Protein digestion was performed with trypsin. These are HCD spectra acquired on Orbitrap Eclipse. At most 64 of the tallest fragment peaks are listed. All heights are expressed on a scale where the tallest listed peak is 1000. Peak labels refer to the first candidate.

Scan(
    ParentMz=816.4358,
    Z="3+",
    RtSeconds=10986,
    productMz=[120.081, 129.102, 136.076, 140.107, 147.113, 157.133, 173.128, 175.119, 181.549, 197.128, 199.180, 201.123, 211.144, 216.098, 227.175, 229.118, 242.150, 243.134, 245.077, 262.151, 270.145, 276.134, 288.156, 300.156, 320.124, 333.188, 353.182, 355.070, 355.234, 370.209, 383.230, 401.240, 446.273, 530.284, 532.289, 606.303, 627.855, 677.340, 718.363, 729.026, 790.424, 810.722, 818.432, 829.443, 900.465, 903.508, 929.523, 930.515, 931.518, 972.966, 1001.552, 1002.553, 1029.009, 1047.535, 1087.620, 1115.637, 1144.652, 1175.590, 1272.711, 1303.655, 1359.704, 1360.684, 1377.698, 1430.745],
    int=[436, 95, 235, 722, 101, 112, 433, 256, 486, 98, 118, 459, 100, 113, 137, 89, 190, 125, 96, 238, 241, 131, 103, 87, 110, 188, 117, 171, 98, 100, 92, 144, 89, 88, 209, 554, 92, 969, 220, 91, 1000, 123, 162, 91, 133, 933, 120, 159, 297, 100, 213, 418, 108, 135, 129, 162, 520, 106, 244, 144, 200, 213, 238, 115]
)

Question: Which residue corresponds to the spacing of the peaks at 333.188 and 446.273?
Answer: Subtraction gives 113.085, which matches the residue mass of leucine or isoleucine (L/I) (113.084).

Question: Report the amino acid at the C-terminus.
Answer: Arginine (R)

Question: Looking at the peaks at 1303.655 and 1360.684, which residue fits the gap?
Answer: The distance between the peaks is 57.029, which fits the residue mass of glycine (G), 57.021.

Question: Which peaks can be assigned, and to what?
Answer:
- y1, 175.12
- y2, 262.15
- y3, 333.19
- y4, 446.27
- y5, 606.30
- y6, 677.34
- y7, 790.42
- y8, 903.51
- y9, 1087.62
- y10, 1144.65
- y11, 1272.71
- b2, 201.12
- b3, 288.16
- b4, 401.24
- b8, 900.47
- b9, 1047.54
- b10, 1175.59
- b11, 1303.66
- b12, 1360.68
- b14^2+, 829.44
- y11-H2O^2+, 627.86
- b3-H2O, 270.15
- b4-H2O, 383.23
- a2, 173.13
- LL-CO internal, 199.18
- LL internal, 227.18
- GK[+56.0262] internal, 242.15
- LE internal, 243.13
- QF internal, 276.13
- GK[+56.0262]L internal, 355.23
- QGK[+56.0262] internal, 370.21
- F immonium, 120.08

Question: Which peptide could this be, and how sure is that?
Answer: ISSLLEEQFQQGK[+56.0262]LLAC[+57.0215]IASR
Estimated confidence: 90%

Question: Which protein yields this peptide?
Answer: Small ribosomal subunit protein eS8 (RPS8, P62241, Homo sapiens), residues 158 to 178.

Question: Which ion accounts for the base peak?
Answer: m/z 790.424 is labelled y7, which refers to the last 7 residues (LACIASR), charge 1+.

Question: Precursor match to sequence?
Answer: m/z calculated: 816.4369. Resulting error: -1.4 ppm.

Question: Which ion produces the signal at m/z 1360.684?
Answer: Ion b12 is the peak at m/z 1360.684: the first 12 residues (ISSLLEEQFQQG), charge 1+.